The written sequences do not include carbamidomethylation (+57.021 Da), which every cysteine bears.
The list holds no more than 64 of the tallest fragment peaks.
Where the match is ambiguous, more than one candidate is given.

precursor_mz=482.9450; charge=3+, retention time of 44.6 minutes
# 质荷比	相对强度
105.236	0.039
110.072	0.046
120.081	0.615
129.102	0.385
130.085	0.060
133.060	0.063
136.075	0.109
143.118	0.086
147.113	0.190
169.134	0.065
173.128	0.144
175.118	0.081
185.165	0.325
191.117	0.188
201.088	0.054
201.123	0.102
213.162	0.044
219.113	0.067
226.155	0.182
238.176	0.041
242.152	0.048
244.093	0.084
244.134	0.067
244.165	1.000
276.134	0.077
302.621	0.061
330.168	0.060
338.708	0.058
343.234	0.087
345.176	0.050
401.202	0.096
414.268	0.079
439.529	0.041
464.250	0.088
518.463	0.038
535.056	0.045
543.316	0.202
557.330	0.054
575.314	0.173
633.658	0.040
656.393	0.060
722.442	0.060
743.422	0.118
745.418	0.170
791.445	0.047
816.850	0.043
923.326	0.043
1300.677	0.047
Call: VIKDTFSLEAVPK (prob. 99%)
PTMs: none | Error: +0.1 ppm | Backbone bonds with an ion: 9 of 12
Annotated peaks:
147.113 → y1
244.165 → y2
343.234 → y3
414.268 → y4
543.316 → y5
656.393 → y6
743.422 → y7
213.162 → b2
557.330 → b5
791.445 → b7
129.102 → y1-H2O
130.085 → y1-NH3
226.155 → y2-H2O
185.165 → a2
173.128 → int. SL-CO
201.088 → int. EA
201.123 → int. SL
330.168 → int. SLE
345.176 → int. KDT
401.202 → int. SLEA
120.081 → imm. F

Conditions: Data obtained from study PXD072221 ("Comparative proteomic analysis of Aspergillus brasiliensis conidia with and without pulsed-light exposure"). The biological source of the sample is Aspergillus brasiliensis CBS 101740. Recorded for this sample: strain: CBS 101740; material: conidia; treatment: pulsed light; dose: 1.24 J/cm2. Protein digestion was performed with trypsin. Analysis was carried out on Q Exactive HF.